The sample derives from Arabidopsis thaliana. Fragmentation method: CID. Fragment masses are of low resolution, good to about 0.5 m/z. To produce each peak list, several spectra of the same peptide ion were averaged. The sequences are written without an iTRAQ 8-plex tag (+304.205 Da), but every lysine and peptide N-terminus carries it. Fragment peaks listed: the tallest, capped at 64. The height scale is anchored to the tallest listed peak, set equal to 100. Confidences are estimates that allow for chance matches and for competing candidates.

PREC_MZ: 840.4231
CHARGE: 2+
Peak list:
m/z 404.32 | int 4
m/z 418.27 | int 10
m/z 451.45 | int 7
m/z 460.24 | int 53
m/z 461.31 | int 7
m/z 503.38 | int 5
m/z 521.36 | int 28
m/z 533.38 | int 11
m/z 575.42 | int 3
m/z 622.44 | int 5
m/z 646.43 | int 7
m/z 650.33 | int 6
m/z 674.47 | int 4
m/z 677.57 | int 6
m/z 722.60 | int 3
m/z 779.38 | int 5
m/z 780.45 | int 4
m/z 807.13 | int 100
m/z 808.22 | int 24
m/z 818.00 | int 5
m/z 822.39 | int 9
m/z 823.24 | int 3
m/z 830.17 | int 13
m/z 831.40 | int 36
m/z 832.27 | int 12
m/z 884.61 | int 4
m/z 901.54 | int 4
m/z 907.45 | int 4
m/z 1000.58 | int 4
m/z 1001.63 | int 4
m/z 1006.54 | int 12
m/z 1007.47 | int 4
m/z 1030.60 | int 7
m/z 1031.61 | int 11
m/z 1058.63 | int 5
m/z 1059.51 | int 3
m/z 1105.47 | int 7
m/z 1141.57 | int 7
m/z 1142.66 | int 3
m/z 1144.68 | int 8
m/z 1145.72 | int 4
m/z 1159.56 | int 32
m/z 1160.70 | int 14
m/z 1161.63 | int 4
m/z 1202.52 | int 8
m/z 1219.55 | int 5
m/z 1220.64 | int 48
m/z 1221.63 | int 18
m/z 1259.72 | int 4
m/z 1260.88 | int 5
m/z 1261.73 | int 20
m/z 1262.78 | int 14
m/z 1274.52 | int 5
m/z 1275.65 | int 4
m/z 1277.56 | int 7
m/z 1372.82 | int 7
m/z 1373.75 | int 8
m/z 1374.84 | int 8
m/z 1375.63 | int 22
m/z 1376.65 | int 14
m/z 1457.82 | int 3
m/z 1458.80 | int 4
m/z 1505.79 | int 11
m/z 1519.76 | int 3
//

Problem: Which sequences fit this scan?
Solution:
1. TDEEQVVDGLDR (0.99)

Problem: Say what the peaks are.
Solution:
y(8)^2 451.45
y(4) 460.24
y(4)+i 461.31
b(2)-H2O 503.38
b(2) 521.36
y(5) 575.42
a(3) 622.44
b(3) 650.33
y(6) 674.47
b(4) 779.38
parent-H2O^2 831.40
y(8) 901.54
b(5) 907.45
b(6) 1006.54
b(6)+i 1007.47
y(9) 1030.60
b(7) 1105.47
y(10)-H2O 1141.57
y(10) 1159.56
y(10)+i 1160.70
b(8)-H2O 1202.52
b(8) 1220.64
b(8)+i 1221.63
b(9)-H2O 1259.72
b(9) 1277.56
b(10)-H2O 1372.82
b(10)-NH3 1373.75
b(10)-NH3+i 1374.84
b(11) 1505.79

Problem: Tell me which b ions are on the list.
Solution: b2, b3, b4, b5, b6, b7, b8, b9 and b11.

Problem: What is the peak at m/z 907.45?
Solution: The peak at m/z 907.45 is b(5): the first 5 residues (TDEEQ), charge 1+.

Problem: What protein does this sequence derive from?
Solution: Peptidyl-prolyl cis-trans isomerase FKBP62 (FKBP62, Q38931), residues 323 to 334.

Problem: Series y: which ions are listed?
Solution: y4, y5, y6, y8, y9 and y10.